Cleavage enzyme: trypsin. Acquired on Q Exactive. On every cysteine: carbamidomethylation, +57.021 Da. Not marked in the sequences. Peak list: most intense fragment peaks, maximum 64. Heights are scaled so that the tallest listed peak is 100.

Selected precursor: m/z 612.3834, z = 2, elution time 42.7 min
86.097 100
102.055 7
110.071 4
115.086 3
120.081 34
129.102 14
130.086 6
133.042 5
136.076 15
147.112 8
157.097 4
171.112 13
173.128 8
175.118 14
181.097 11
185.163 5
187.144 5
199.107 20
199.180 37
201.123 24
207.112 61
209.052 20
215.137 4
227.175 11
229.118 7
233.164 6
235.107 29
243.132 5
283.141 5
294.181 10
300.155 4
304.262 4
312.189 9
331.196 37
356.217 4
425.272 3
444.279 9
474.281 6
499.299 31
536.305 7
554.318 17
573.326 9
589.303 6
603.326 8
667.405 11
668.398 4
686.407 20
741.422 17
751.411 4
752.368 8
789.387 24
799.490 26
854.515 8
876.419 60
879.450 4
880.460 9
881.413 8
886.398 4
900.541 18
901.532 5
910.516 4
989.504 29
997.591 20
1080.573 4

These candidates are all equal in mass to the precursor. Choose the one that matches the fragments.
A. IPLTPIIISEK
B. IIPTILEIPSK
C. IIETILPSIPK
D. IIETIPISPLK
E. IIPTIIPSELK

It is B, IIPTILEIPSK.

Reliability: firm, 99%
Explained peaks: 86.10 (L/I immonium), 102.06 (E immonium), 129.10 (y1-H2O), 130.09 (y1-NH3), 147.11 (y1), 199.18 (a2), 227.18 (b2), 294.18 (internal IPT-H2O), 312.19 (internal IPT), 331.20 (y3), 356.22 (internal ILE), 425.27 (b4), 444.28 (y4), 499.30 (y9 2+), 554.32 (internal PTILE), 573.33 (y5), 667.41 (internal PTILEI), 668.40 (y6-H2O), 686.41 (y6), 799.49 (y7), 900.54 (y8), 997.59 (y9)